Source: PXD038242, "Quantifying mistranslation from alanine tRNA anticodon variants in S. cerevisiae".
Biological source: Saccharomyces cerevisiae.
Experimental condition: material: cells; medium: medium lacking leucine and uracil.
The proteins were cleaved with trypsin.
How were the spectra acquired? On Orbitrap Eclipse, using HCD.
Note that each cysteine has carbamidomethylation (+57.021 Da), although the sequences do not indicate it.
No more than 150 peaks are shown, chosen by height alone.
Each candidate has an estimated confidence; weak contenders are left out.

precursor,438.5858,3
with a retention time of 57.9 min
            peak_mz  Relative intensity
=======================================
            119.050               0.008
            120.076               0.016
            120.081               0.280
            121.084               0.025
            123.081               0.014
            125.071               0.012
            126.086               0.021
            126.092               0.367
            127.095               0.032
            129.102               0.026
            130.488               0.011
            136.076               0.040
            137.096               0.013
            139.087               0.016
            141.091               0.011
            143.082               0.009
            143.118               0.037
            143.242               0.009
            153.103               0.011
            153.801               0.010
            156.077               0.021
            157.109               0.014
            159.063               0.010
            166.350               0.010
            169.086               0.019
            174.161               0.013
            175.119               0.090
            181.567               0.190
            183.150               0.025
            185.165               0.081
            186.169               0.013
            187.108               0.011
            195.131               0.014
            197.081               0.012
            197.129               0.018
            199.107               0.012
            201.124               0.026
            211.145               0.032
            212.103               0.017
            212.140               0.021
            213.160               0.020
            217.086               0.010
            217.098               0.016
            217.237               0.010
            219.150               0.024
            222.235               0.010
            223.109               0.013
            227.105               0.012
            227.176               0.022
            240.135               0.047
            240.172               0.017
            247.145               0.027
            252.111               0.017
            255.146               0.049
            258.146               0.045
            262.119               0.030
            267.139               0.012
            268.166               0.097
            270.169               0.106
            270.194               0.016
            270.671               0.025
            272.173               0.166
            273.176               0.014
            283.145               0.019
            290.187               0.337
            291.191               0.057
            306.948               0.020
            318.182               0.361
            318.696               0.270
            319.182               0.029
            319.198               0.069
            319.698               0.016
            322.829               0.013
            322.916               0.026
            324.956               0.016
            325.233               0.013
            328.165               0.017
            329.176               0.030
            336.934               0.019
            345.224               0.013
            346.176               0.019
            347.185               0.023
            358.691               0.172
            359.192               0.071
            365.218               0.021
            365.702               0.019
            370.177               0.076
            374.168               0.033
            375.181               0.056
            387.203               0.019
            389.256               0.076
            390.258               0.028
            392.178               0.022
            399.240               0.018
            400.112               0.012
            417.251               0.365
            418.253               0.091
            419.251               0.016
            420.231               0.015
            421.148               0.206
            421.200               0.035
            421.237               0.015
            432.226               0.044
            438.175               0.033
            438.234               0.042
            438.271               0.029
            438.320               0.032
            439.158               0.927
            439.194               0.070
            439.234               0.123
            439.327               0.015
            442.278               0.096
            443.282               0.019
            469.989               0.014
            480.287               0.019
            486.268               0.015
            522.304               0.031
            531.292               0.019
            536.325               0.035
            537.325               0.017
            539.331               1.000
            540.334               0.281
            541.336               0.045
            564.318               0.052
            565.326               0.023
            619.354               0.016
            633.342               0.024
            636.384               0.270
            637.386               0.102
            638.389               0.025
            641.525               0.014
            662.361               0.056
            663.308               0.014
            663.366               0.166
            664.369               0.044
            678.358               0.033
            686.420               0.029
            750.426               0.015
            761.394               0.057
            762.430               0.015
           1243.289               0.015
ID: K[Acetyl]FVFNPPK[Acetyl]PR
P(correct): 0.90
Elemental formula: C64H96N16O14; Theoretical neutral mass: 1312.7292 Da; Error: +4.8 ppm; Intensity explained: 57%; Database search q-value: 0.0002; Species: Saccharomyces cerevisiae; Observed mass: 1312.736 Da
Ion assignments:
| m/z | ion |
|---|---|
| 120.08 | imm F |
| 121.08 | imm F M+1 |
| 126.09 | imm K(ac)-NH3 |
| 127.10 | imm K(ac)-NH3 M+1 |
| 143.12 | a1 |
| 157.11 | y1-H2O |
| 175.12 | y1 |
| 212.10 | int NP |
| 219.15 | int FV-CO |
| 240.17 | int PK[Acetyl]-CO |
| 247.15 | int FV |
| 255.15 | y2-NH3 |
| 262.12 | int FN |
| 268.17 | int PK[Acetyl] |
| 270.17 | y4 2+ |
| 270.67 | y4 2+ M+1 |
| 272.17 | y2 |
| 273.18 | y2 M+1 |
| 290.19 | a2 |
| 291.19 | a2 M+1 |
| 318.18 | b2 |
| 318.70 | y5 2+ |
| 319.20 | y5 2+ M+1 |
| 319.70 | y5 2+ M+2 |
| 365.22 | int PPK[Acetyl] |
| 389.26 | a3 |
| 390.26 | a3 M+1 |
| 399.24 | b3-H2O |
| 417.25 | b3 |
| 418.25 | b3 M+1 |
| 442.28 | y3 |
| 443.28 | y3 M+1 |
| 522.30 | y4-NH3 |
| 536.33 | a4 |
| 537.33 | a4 M+1 |
| 539.33 | y4 |
| 540.33 | y4 M+1 |
| 541.34 | y4 M+2 |
| 564.32 | b4 |
| 565.33 | b4 M+1 |
| 619.35 | y5-NH3 |
| 636.38 | y5 |
| 637.39 | y5 M+1 |
| 638.39 | y5 M+2 |
| 678.36 | b5 |
| 750.43 | y6 |